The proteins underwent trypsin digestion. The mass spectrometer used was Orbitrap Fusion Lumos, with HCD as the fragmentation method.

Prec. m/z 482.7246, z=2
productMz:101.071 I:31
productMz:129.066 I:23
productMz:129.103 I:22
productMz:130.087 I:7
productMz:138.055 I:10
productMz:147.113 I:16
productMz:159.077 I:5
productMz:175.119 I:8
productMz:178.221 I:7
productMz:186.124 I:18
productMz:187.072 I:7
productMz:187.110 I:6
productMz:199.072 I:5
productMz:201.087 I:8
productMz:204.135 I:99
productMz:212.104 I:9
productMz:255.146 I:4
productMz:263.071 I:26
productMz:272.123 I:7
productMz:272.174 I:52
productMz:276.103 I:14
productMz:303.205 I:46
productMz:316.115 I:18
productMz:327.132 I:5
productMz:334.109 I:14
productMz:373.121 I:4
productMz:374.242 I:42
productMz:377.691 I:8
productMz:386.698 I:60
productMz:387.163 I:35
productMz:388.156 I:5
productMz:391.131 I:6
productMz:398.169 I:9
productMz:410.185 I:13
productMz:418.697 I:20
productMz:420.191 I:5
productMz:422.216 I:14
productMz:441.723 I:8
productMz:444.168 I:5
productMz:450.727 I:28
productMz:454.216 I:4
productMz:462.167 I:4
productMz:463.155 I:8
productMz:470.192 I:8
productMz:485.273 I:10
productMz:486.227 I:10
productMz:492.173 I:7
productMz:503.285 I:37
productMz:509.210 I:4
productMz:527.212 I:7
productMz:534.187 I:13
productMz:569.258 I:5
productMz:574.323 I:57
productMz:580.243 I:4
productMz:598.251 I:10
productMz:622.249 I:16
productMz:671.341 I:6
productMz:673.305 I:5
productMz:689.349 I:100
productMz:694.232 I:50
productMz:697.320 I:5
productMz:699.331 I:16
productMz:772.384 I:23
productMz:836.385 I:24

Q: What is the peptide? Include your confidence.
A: GAM[+15.9949]DAEAVGK
ID confidence: confident, 99%
Also possible: none found

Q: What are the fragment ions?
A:
  101.071 a2
  129.066 b2
  129.103 y1-H2O
  130.087 y1-NH3
  147.113 y1
  159.077 int. DA-CO
  186.124 y2-H2O
  187.072 int. DA
  187.110 y2-NH3
  201.087 int. AE
  204.135 y2
  212.104 b3-CH4SO
  263.071 int. M[+15.9949]D
  276.103 b3
  303.205 y3
  316.115 int. DAE
  327.132 b4-CH4SO
  334.109 int. AM[+15.9949]D
  373.121 b4-H2O
  374.242 y4
  386.698 y8-CH4SO++
  391.131 b4
  398.169 b5-CH4SO
  410.185 y8-NH3++
  418.697 y8++
  422.216 y9-CH4SO++
  450.727 prec-CH4SO++
  454.216 y9++
  462.167 b5
  463.155 int. M[+15.9949]DAE
  485.273 y5-H2O
  503.285 y5
  527.212 b6-CH4SO
  574.323 y6
  598.251 b7-CH4SO
  671.341 y7-H2O
  689.349 y7
  697.320 b8-CH4SO
  772.384 y8-CH4SO
  836.385 y8

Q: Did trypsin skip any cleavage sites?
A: There are none.